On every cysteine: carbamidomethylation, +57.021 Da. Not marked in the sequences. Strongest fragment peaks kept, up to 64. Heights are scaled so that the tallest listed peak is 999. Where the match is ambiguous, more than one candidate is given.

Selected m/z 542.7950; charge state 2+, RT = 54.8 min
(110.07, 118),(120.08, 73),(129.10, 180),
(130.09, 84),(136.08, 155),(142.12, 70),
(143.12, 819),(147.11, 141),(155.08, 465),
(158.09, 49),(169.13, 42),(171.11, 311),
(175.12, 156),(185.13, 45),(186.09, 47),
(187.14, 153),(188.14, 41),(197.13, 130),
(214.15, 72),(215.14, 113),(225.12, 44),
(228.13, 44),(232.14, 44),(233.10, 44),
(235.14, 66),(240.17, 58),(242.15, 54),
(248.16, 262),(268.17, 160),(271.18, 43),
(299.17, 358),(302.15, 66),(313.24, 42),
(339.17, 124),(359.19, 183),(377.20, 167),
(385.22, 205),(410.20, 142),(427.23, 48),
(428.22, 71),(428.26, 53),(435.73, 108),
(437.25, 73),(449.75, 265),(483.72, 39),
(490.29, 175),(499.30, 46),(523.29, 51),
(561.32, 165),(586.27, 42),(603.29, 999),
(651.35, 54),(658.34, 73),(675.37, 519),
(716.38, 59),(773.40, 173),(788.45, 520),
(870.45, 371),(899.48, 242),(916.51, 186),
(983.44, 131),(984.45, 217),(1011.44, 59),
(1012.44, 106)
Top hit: LTPGIPEAMR - confident
Mods: none | Precursor mass error: +0.7 ppm | Share of listed intensity explained: 25% | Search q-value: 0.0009 | Source protein: Molybdenum cofactor biosynthesis protein (GQ588_12055, A0A857DLJ8) | Residues: 91-100 | Order taken from the database: L1-T2, P6-M9
Peak labels: 603.29 y5, 870.45 y8, 773.40 y7, 268.17 int PGI, 175.12 y1, 187.14 a2, 197.13 b2-H2O, 215.14 b2, 435.73 y8^2+, 302.15 y5^2+, 716.38 y6, 158.09 y1-NH3, 586.27 y5-NH3

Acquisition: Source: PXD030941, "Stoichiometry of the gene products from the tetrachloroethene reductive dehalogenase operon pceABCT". Species sampled: Dehalobacter restrictus. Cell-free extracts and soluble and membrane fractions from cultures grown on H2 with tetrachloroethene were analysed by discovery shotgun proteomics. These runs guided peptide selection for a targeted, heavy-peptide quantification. The digestion used trypsin. Fragment spectra were generated by HCD and measured on Orbitrap Exploris 480.